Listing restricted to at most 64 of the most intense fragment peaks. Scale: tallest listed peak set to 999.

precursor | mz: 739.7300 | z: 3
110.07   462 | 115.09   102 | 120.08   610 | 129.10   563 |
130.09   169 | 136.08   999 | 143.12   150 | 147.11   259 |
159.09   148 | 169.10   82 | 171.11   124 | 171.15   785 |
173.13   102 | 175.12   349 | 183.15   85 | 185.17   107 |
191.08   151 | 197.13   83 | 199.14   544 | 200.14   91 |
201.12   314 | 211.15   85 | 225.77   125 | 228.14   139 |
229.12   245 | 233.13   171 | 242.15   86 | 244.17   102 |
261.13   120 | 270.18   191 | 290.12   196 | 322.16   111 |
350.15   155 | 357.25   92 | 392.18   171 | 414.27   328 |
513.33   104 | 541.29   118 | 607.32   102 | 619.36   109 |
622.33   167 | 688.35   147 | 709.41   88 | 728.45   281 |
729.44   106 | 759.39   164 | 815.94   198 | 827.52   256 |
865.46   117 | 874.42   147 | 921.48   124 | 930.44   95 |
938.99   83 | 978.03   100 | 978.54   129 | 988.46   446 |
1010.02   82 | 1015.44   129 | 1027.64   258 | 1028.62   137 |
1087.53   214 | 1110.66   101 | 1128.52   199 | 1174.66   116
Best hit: VVAAM(ox)VNNDLM(ox)SLVNTRPLK
Confidence: confident, 99%
Could also be: none in contention
Modified residues: oxidation on M5 and oxidation on M11 | Molecular formula: C94H165N27O30S2 | Theoretical neutral mass: 2216.1657 Da | Precursor mass error: +1.1 ppm | Share of listed intensity explained: 35% | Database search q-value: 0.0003 | Stretches of unproven order: N7-D9, S12-L13, N15-R17, P18-L19
Assigned peaks:
* 147.11 = y(1)
* 357.25 = y(3)
* 728.45 = y(6)
* 827.52 = y(7)
* 1027.64 = y(9)
* 1174.66 = y(10)
* 815.94 = y(14)++
* 865.46 = y(15)++
* 938.99 = y(16)++
* 1010.02 = y(18)++
* 199.14 = b(2)
* 270.18 = b(3)
* 930.44 = b(9)
* 129.10 = y(1)-H2O
* 130.09 = y(1)-NH3
* 1110.66 = y(10)-CH4SO
* 978.03 = y(18)-CH4SO++
* 171.15 = a(2)
* 242.15 = internal VAA
* 290.12 = internal AAM(ox)

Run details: Proteolysis was carried out with trypsin. Fragment ions were generated by HCD.